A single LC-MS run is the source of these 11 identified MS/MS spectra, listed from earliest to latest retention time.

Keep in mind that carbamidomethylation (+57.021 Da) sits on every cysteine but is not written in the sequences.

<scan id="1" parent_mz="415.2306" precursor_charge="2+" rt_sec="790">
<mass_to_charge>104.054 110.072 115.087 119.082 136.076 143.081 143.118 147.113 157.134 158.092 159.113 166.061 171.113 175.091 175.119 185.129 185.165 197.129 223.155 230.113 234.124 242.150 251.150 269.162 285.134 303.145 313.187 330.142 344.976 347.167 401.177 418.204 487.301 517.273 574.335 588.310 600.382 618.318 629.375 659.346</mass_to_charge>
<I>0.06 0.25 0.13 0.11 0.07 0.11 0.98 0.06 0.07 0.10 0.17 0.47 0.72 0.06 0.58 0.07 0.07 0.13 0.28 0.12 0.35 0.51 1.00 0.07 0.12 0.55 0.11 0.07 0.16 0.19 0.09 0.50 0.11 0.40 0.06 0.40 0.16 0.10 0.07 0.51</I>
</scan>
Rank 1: GLAAVAGDR [0.99]
Cleavages seen: 6 of 8; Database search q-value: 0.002; Source protein: SAM domain-containing protein (CHLRE_16g687966v5, A0A2K3CW66); Taxon: Chlamydomonas reinhardtii
Fragment ions: int AA-CO (115.087) | int AA (143.081) | a2 (143.118) | int LA-CO (157.134) | y1-NH3 (158.092) | b2 (171.113) | y1 (175.119) | int LA (185.129) | b3 (242.150) | b4 (313.187) | y3-NH3 (330.142) | y3 (347.167) | y4-NH3 (401.177) | y4 (418.204) | y5 (517.273) | y6 (588.310) | y7 (659.346)

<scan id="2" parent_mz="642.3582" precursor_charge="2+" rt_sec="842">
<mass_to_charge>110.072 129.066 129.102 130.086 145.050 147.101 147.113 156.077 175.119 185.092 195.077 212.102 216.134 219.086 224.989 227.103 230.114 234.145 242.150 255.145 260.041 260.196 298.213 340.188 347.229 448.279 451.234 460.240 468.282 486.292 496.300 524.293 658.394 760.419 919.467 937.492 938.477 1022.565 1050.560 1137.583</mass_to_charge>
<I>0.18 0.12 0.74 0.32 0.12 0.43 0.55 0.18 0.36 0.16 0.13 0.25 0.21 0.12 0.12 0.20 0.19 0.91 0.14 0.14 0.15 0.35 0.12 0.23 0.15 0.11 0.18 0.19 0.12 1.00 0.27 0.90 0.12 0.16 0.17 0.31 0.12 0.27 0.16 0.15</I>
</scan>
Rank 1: RGGPGVPNTTISK [0.90]
Cleavages seen: 5 of 12; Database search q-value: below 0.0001; Source protein: Cilia-and flagella-associated protein 96 (CHLRE_03g146127v5, A8J2Y0); Taxon: Chlamydomonas reinhardtii
Fragment ions: y1-H2O (129.102) | y1-NH3 (130.086) | y1 (147.113) | int GGP (212.102) | y2-H2O (216.134) | y2 (234.145) | y3 (347.229) | y4 (448.279) | b10-H2O^2+ (460.240) | a6 (496.300) | b6 (524.293) | y7 (760.419) | b10-H2O (919.467) | b10 (937.492) | b11 (1050.560)

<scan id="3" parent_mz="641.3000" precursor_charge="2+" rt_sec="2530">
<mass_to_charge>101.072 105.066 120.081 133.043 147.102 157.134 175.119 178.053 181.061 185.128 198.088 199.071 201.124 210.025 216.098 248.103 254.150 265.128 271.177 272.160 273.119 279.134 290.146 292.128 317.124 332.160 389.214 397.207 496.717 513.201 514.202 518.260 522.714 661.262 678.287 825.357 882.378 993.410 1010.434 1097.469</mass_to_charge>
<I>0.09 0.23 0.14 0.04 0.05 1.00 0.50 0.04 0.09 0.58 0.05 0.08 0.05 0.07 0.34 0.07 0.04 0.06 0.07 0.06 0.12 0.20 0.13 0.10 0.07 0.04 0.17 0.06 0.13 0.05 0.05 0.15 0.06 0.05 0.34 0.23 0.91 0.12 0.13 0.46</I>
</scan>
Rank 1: ALSQGFCEVDR [0.99]
Cleavages seen: 9 of 10; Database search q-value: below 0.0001; Source protein: PPM-type phosphatase domain-containing protein (CHLRE_01g030200v5, A8HQG8); Taxon: Chlamydomonas reinhardtii
Fragment ions: imm. Q (101.072) | imm. F (120.081) | imm. C(cam) (133.043) | a2 (157.134) | y1 (175.119) | b2 (185.128) | int SQ-H2O (198.088) | int LS (201.124) | int SQ (216.098) | b3-H2O (254.150) | b3 (272.160) | y2-NH3 (273.119) | y2 (290.146) | y3 (389.214) | y8-H2O^2+ (496.717) | y4 (518.260) | y5-NH3 (661.262) | y5 (678.287) | y6 (825.357) | y7 (882.378) | y8-NH3 (993.410) | y8 (1010.434) | y9 (1097.469)

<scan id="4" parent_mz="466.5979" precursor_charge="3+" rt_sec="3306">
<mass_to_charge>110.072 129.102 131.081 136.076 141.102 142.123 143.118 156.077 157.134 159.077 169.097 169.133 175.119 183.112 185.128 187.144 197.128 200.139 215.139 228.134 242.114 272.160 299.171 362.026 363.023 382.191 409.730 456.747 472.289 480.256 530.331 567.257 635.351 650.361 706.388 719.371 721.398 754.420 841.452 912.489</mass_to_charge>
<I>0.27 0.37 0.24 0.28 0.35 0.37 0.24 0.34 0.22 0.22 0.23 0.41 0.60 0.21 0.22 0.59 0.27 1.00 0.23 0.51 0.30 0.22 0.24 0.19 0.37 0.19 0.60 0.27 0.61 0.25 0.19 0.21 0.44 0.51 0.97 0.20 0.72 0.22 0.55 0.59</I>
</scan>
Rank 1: ITSALASSHEILR [0.99]
Cleavages seen: 6 of 12; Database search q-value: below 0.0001; Source protein: Flagellar associated protein (CHLRE_03g171900v5, A0A2K3DX53); Taxon: Chlamydomonas reinhardtii
Fragment ions: imm. H (110.072) | y1 (175.119) | a2 (187.144) | b2-H2O (197.128) | b2 (215.139) | int SAL (272.160) | y8^2+ (456.747) | y4 (530.331) | y5-NH3 (650.361) | y6 (754.420) | y7 (841.452) | y8 (912.489)

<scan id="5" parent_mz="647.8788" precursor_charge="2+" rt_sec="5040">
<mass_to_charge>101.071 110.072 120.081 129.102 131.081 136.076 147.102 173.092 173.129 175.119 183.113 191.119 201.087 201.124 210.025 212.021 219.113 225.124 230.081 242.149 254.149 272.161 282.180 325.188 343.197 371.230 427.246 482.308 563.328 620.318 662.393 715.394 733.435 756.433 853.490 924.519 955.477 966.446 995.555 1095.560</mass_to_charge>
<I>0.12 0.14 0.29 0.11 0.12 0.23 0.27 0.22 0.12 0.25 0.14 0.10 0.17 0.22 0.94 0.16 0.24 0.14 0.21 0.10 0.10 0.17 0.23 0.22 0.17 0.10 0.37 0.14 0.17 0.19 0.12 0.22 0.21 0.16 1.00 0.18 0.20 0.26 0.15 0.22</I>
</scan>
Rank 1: VTVAAPPVSLANR [0.99]
Cleavages seen: 6 of 12; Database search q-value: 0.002; Source protein: Uncharacterized protein (CHLRE_05g244500v5, A0A2K3DS90); Taxon: Chlamydomonas reinhardtii
Fragment ions: a2 (173.129) | y1 (175.119) | b2-H2O (183.113) | b2 (201.124) | int VAA (242.149) | int TVA-H2O (254.149) | int TVA (272.161) | b3-H2O (282.180) | int TVAA (343.197) | b4 (371.230) | y8^2+ (427.246) | y7 (756.433) | y8 (853.490) | y9 (924.519) | y10 (995.555)
Further peaks fit a co-eluting peptide: AESGSMAVFLQR/2 at m/z 648.32, with b2 (201.087) | y4 (563.328) | y5 (662.393) | y6 (733.435) | y10 (1095.560)

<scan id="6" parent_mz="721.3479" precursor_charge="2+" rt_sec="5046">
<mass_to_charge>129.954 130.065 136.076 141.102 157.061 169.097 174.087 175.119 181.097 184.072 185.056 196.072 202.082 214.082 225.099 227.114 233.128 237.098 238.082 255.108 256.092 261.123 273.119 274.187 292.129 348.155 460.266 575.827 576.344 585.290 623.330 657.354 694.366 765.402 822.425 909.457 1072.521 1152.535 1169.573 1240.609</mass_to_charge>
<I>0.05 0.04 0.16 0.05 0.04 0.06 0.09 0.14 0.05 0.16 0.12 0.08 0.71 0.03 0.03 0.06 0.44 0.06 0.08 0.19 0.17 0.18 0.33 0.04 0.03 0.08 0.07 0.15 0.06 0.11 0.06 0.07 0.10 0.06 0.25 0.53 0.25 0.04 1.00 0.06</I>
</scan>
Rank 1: NSAPYSGAAYWVR [0.99]
Cleavages seen: 11 of 12; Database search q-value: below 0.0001
Fragment ions: imm. Y (136.076) | int AP-CO (141.102) | int AP (169.097) | a2 (174.087) | y1 (175.119) | b2-H2O (184.072) | b2-NH3 (185.056) | b2 (202.082) | int PY-CO (233.128) | b3-H2O (255.108) | b3-NH3 (256.092) | int PY (261.123) | b3 (273.119) | y2 (274.187) | int PYS (348.155) | y3 (460.266) | y10^2+ (585.290) | y4 (623.330) | y5 (694.366) | y6 (765.402) | y7 (822.425) | y8 (909.457) | y9 (1072.521) | y10 (1169.573) | y11 (1240.609)

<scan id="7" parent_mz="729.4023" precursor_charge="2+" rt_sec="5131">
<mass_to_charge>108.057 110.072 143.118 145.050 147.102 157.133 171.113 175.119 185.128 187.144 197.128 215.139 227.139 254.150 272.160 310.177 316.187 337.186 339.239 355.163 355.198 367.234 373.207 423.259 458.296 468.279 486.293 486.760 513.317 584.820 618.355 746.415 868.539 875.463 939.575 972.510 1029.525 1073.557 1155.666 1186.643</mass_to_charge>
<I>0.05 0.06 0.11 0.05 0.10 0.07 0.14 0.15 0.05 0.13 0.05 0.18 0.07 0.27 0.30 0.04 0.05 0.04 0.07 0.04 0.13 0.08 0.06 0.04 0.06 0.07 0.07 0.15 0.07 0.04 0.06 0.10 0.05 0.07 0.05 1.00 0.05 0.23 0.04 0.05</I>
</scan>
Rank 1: GLTLTPEQSAALTR [0.99]
Cleavages seen: 8 of 13; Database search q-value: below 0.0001; Source protein: Uncharacterized protein (CHLRE_17g714400v5, A0A2K3CPV3); Taxon: Chlamydomonas reinhardtii
Fragment ions: a2 (143.118) | int AL-CO (157.133) | b2 (171.113) | y1 (175.119) | int AL (185.128) | int LT-CO (187.144) | int LT-H2O (197.128) | int LT (215.139) | b3-H2O (254.150) | b3 (272.160) | int TLT (316.187) | int PEQ (355.163) | b4-H2O (367.234) | a5 (458.296) | b5-H2O (468.279) | b5 (486.293) | y9^2+ (486.760) | y5-H2O (513.317) | y11-H2O^2+ (584.820) | y6 (618.355) | y7 (746.415) | y8 (875.463) | y9 (972.510) | y10 (1073.557) | y11 (1186.643)

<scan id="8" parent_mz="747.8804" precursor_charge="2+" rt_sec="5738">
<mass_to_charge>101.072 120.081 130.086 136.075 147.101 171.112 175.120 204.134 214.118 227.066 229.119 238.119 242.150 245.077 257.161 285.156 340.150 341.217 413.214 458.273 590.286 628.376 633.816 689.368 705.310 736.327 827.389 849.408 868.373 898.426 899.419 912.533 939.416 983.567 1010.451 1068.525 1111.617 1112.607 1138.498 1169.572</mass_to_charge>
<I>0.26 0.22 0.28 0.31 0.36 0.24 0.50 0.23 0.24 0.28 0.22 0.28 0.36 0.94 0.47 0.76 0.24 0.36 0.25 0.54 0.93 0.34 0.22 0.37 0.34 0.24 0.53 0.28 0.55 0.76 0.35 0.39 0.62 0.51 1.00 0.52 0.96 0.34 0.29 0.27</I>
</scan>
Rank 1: LDPTGLAFTTESSR [0.90]
Cleavages seen: 6 of 13; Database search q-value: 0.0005; Source protein: Uncharacterized protein (CHLRE_01g043800v5, A0A2K3E7K8); Taxon: Chlamydomonas reinhardtii
Fragment ions: imm. F (120.081) | y1 (175.120) | b2 (229.119) | y12^2+ (633.816) | y7 (827.389) | y8 (898.426) | y10 (1068.525) | y11 (1169.572)
Further peaks fit a co-eluting peptide: VGGAVGAAGNIGLPVSR/2 at m/z 747.92, with b3 (214.118) | b4 (285.156) | y4 (458.273) | y6 (628.376) | y10 (983.567) | y12 (1111.617)

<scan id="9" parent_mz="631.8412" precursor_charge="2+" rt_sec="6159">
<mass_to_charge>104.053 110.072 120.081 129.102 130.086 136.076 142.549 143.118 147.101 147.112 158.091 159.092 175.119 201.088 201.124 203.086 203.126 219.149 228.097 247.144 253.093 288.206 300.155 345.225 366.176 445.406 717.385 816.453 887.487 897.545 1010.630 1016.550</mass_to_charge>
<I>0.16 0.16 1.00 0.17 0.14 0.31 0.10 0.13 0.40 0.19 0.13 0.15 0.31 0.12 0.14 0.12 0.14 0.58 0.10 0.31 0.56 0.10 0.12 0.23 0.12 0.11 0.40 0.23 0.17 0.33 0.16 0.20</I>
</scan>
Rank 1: FVEAVGSLDGLR [0.99]
Cleavages seen: 7 of 11; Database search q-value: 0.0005
Fragment ions: imm. F (120.081) | y1-NH3 (158.091) | y1 (175.119) | int EA (201.088) | int SL (201.124) | a2 (219.149) | b2 (247.144) | y2 (288.206) | int VEA (300.155) | y3 (345.225) | y7 (717.385) | y8 (816.453) | y9 (887.487) | y10 (1016.550)

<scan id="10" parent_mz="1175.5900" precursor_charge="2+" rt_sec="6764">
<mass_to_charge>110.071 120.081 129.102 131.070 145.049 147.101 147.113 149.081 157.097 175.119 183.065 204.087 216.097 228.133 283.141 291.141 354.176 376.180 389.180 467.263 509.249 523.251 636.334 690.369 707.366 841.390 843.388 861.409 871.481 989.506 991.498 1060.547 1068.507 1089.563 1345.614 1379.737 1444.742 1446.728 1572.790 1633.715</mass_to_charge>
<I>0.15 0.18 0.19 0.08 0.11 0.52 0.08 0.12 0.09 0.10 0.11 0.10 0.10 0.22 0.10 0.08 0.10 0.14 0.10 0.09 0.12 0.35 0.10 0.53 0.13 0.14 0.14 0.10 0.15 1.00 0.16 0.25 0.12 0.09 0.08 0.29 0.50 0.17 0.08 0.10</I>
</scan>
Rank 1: GVAFSTNTGAPSSLAPGQAIFNDK [0.90]
Cleavages seen: 11 of 23; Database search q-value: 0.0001; Source protein: Uncharacterized protein (CHLRE_02g105300v5, A8I471); Taxon: Chlamydomonas reinhardtii
Fragment ions: imm. F (120.081) | a2 (129.102) | y1 (147.113) | b2 (157.097) | int TN (216.097) | b3 (228.133) | int PGQ (283.141) | int APGQ (354.176) | y3 (376.180) | int PGQAI (467.263) | y4 (523.251) | y5 (636.334) | y6 (707.366) | y9 (989.506) | y10 (1060.547) | y14 (1444.742) | y16 (1572.790)

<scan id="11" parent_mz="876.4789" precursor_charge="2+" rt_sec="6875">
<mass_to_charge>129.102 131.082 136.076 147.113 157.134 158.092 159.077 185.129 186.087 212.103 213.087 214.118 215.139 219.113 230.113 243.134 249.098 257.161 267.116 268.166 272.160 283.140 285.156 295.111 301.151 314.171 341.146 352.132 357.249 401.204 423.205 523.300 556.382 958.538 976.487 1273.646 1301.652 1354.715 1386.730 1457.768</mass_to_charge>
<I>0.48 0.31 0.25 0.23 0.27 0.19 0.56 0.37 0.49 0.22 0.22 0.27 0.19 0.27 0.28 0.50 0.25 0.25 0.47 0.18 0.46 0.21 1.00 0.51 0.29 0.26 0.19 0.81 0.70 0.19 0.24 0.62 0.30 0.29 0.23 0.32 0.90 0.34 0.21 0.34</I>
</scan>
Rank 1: NAVIGQFDLTGLPPGPR [0.90]
Cleavages seen: 4 of 16; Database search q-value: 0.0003; Source protein: Uncharacterized protein (CHLRE_14g613600v5, A0A2K3CXG4); Taxon: Chlamydomonas reinhardtii
Fragment ions: a2 (158.092) | b2 (186.087) | a3 (257.161) | b3 (285.156) | y5 (523.300) | y13 (1354.715)

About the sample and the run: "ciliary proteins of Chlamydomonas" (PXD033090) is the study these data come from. The sample material stems from Chlamydomonas reinhardtii. Sample conditions: strain: 21gr (CC-1690, mt+); genotype: wild type; material: cilia. Protein digestion was performed with trypsin. The spectra come from Q Exactive HF, and fragmentation was by HCD.